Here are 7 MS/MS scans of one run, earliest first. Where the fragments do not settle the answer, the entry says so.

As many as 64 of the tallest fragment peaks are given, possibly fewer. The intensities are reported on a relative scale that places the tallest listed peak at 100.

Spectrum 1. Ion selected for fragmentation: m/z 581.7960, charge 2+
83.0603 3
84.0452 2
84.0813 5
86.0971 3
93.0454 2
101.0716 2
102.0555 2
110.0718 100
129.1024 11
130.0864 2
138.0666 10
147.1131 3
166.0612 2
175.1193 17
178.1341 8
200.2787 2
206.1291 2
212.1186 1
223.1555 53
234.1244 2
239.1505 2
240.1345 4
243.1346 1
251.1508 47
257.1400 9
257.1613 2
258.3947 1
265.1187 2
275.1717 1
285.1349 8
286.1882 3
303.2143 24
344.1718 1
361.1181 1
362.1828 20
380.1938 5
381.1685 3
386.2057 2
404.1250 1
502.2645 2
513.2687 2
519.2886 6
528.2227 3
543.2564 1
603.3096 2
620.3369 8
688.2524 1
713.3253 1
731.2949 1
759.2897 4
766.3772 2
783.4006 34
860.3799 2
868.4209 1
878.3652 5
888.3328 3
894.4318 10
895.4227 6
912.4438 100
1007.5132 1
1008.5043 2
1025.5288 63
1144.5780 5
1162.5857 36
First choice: HLEYTSEKR [0.99]
Modified residues: none
Elemental formula: C50H79N15O17
Bond coverage: 7 of 8
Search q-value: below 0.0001
Fragment annotation: 84.05 is imm. E-H2O; 84.08 is imm. K-NH3; 86.10 is imm. L/I; 102.06 is imm. E; 110.07 is imm. H; 175.12 is y1; 223.16 is a2; 243.13 is internal LE; 251.15 is b2; 265.12 is internal YT; 286.19 is y2-NH3; 303.21 is y2; 362.18 is b3-H2O; 380.19 is b3; 502.26 is y4-NH3; 513.27 is y8^2+; 519.29 is y4; 543.26 is b4; 603.31 is y5-NH3; 620.34 is y5; 713.33 is b6-H2O; 766.38 is y6-NH3; 783.40 is y6; 860.38 is b7; 894.43 is y7-H2O; 895.42 is y7-NH3; 912.44 is y7; 1007.51 is y8-H2O; 1008.50 is y8-NH3; 1025.53 is y8; 1162.59 is precursor
Likely co-fragmented peptide: HFNEC[Carbamidomethyl]AEQK, 2+, precursor 581.75. Ions: 147.11 is y1; 275.17 is y2; 285.13 is b2; 528.22 is b4; 688.25 is b5; 759.29 is b6; 878.37 is y7; 888.33 is b7

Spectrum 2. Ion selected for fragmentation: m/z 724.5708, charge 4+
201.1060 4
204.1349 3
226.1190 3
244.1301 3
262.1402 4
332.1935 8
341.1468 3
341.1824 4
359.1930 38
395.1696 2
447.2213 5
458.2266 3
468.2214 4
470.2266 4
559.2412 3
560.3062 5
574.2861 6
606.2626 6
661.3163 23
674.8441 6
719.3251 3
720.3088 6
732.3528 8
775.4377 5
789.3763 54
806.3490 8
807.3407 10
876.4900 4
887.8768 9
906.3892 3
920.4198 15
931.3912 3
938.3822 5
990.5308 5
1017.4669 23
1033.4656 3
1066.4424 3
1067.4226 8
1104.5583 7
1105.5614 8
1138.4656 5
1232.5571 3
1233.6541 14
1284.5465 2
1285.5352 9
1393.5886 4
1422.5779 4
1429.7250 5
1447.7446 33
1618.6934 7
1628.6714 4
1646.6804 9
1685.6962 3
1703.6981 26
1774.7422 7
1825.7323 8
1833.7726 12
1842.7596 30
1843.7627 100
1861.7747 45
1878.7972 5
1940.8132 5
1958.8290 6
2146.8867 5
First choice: QGTAQHNSMEAFHSHGASPMGASSQPDK [0.90]
Modified residues: none
Elemental formula: C118H179N39O43S2
Bond coverage: 11 of 27
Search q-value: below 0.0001
Fragment annotation: 226.12 is internal QP; 244.13 is y4^2+; 262.14 is y2; 341.15 is b4-NH3; 341.18 is y3-H2O; 359.19 is y3; 468.22 is b5-H2O; 470.23 is y4-NH3; 574.29 is y5; 606.26 is b6-NH3; 661.32 is y6; 719.33 is b7-H2O; 720.31 is b13^2+; 732.35 is y7; 789.38 is y8; 806.35 is b8-H2O; 807.34 is b8-NH3; 887.88 is b17-NH3^2+; 920.42 is y9; 931.39 is b18-NH3^2+; 938.38 is b9-NH3; 1017.47 is y10; 1066.44 is b10-H2O; 1067.42 is b10-NH3; 1138.47 is b11-NH3; 1232.56 is y13; 1284.55 is b12-H2O; 1285.54 is b12-NH3; 1422.58 is b13-NH3; 1646.68 is b15-NH3; 1703.70 is b16-NH3; 1774.74 is b17-NH3; 1861.77 is b18-NH3; 1878.80 is b18; 1958.83 is b19-NH3; 2146.89 is b21-NH3
Likely co-fragmented peptide: VDKDNTTIIDGAGK, 2+, precursor 723.88. Ions: 204.13 is y2; 332.19 is y4; 447.22 is y5; 458.23 is b4; 560.31 is y6; 1104.56 is y11

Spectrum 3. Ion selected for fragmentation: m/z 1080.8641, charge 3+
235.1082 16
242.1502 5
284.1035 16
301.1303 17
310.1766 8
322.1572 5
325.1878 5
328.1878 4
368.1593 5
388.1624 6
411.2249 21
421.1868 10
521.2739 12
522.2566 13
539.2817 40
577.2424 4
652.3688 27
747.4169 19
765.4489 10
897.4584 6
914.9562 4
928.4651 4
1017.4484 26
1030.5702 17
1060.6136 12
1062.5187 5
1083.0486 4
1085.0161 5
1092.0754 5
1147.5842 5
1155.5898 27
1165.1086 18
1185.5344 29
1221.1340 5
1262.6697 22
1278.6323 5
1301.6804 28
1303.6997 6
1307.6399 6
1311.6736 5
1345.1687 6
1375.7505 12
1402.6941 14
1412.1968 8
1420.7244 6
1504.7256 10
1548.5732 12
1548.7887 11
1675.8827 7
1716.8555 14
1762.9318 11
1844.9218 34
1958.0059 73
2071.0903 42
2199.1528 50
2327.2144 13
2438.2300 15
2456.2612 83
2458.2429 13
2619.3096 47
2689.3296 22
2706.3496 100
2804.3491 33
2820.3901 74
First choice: AYWNSYEQQLLQTQADRDQHLIQTYK [0.99]
Modified residues: none
Elemental formula: C144H214N40O46
Bond coverage: 18 of 25
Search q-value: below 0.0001
Fragment annotation: 235.11 is b2; 242.15 is internal QL; 301.13 is internal WN; 310.18 is y2; 388.16 is internal WNS; 411.22 is y3; 421.19 is b3; 521.27 is y4-H2O; 522.26 is y4-NH3; 539.28 is y4; 652.37 is y5; 765.45 is y6; 1030.57 is y8; 1155.59 is y19-NH3^2+; 1301.68 is y10; 1345.17 is y22-NH3^2+; 1716.86 is y14; 1844.92 is y15; 1958.01 is y16; 2071.09 is y17; 2199.15 is y18; 2327.21 is y19; 2438.23 is y20-H2O; 2456.26 is y20; 2619.31 is y21; 2689.33 is y22-NH3; 2706.35 is y22; 2820.39 is y23

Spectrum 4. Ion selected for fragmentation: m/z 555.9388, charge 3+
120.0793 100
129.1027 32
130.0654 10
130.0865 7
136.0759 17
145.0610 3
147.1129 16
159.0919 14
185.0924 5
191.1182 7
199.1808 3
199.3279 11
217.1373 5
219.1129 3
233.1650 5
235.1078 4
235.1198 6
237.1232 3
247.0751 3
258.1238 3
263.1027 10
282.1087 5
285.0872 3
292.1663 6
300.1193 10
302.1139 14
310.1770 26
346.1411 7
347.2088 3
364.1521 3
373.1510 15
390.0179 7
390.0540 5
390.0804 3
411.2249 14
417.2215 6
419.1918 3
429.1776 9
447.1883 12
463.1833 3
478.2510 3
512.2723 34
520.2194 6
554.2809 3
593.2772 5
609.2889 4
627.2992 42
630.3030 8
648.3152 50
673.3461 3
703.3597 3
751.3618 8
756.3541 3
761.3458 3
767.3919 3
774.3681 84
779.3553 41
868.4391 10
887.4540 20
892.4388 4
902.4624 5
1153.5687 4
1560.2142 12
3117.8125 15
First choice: KFAWDMLFDTTYK [0.99]
Modified residues: none
Elemental formula: C80H112N16O21S
Bond coverage: 9 of 12
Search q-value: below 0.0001
Fragment annotation: 120.08 is imm. F; 129.10 is y1-H2O; 130.09 is y1-NH3; 136.08 is imm. Y; 147.11 is y1; 159.09 is imm. W; 191.12 is internal FA-CO; 219.11 is internal FA; 235.11 is internal FD-CO; 247.08 is internal DM; 258.12 is internal AW; 263.10 is internal FD; 292.17 is y2-H2O; 302.11 is internal WD; 310.18 is y2; 346.14 is internal FDT-H2O; 347.21 is b3; 364.15 is internal FDT; 373.15 is internal AWD; 411.22 is y3; 512.27 is y4; 520.22 is internal FAWD; 609.29 is y5-H2O; 627.30 is y5; 630.30 is b5-H2O; 648.32 is b5; 751.36 is a6; 756.35 is y6-H2O; 761.35 is b6-H2O; 774.37 is y6; 779.36 is b6; 887.45 is y7; 892.44 is b7

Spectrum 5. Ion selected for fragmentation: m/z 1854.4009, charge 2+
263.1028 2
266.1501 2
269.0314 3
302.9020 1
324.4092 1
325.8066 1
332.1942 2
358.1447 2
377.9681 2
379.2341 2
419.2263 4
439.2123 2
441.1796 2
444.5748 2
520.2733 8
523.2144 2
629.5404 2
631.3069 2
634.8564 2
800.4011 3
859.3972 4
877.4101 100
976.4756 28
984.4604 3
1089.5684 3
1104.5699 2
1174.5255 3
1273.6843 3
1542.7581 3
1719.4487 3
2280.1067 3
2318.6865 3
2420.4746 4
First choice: FDLTPPALFTGDNMEISNNDIEALIVPMETSQGK [0.60]
Fragment annotation: 263.10 is b2; 266.15 is internal PPA; 332.19 is y3; 358.14 is internal PME; 379.23 is internal PPAL; 419.23 is y4; 520.27 is y5; 631.31 is y6-H2O; 859.40 is y8-H2O; 877.41 is y8; 976.48 is y9; 1089.57 is y10; 1273.68 is y12

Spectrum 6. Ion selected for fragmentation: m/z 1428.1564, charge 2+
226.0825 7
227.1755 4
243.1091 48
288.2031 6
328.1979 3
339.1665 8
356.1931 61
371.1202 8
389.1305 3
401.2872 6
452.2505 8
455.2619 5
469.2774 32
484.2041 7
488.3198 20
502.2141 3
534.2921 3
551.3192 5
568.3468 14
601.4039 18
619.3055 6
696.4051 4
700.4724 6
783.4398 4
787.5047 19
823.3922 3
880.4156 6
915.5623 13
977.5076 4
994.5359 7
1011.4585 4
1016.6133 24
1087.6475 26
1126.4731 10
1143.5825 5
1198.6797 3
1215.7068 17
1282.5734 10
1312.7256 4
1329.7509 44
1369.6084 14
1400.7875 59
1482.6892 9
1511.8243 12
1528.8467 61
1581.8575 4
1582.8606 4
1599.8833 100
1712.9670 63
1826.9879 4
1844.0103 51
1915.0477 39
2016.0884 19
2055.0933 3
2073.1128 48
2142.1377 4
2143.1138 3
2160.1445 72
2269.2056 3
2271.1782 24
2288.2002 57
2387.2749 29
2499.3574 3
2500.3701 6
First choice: [Acetyl]-SDGSISQDEIDALLSGVDMGGFGGASEAK [0.90]
Modified residues: acetylation on the N-terminus
Elemental formula: C118H187N31O49S
Bond coverage: 10 of 28
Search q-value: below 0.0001
Fragment annotation: 371.12 is b4-H2O; 389.13 is b4; 484.20 is b5-H2O; 502.21 is b5; 619.31 is y7; 823.39 is y9; 880.42 is y10; 1011.46 is y11; 1126.47 is y12; 1282.57 is y14; 1369.61 is y15; 1482.69 is y16
Likely co-fragmented peptide: NQILVQSGTAMLAQANQATQSVLSLLR, 2+, precursor 1428.28. Ions: 243.11 is b2; 288.20 is y2; 356.19 is b3; 401.29 is y3; 469.28 is b4; 488.32 is y4; 568.35 is b5; 601.40 is y5; 696.41 is b6; 700.47 is y6; 783.44 is b7; 787.50 is y7; 915.56 is y8; 1016.61 is y9; 1087.65 is y10; 1143.58 is b11; 1215.71 is y11; 1329.75 is y12; 1400.79 is y13; 1528.85 is y14; 1599.88 is y15; 1712.97 is y16; 1844.01 is y17; 1915.05 is y18; 2016.09 is y19; 2073.11 is y20; 2160.14 is y21; 2288.20 is y22; 2387.27 is y23; 2500.37 is y24

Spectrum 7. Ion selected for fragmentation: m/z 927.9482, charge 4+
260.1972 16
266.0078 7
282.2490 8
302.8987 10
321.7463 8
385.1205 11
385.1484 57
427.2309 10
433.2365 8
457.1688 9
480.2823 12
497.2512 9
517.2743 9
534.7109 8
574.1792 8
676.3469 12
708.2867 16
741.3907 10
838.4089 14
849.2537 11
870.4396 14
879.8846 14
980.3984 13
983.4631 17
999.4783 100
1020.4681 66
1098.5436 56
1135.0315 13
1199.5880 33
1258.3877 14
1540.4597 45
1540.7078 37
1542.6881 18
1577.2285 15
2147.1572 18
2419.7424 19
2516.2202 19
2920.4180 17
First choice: AGVPVWNGLTDDFHPTQMLADIMTVEENFGYLK [0.60]
Fragment annotation: 260.20 is y2; 480.28 is y4; 497.25 is internal PVWN; 741.39 is y6; 870.44 is y7; 999.48 is y8; 1098.54 is y9; 1199.59 is y10; 1540.71 is y13-H2O

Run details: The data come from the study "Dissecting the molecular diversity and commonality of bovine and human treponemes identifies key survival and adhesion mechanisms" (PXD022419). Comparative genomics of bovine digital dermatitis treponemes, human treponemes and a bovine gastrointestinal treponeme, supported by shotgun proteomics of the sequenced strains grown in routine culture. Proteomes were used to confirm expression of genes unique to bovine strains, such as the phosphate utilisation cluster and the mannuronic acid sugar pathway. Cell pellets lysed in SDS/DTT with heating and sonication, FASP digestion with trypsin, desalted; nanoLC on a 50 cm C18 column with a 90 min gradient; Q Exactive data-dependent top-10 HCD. Sample details: organism: Treponema phagedenis; material: cell pellet. Protein cleavage by trypsin. Note that the instrument was Q Exactive.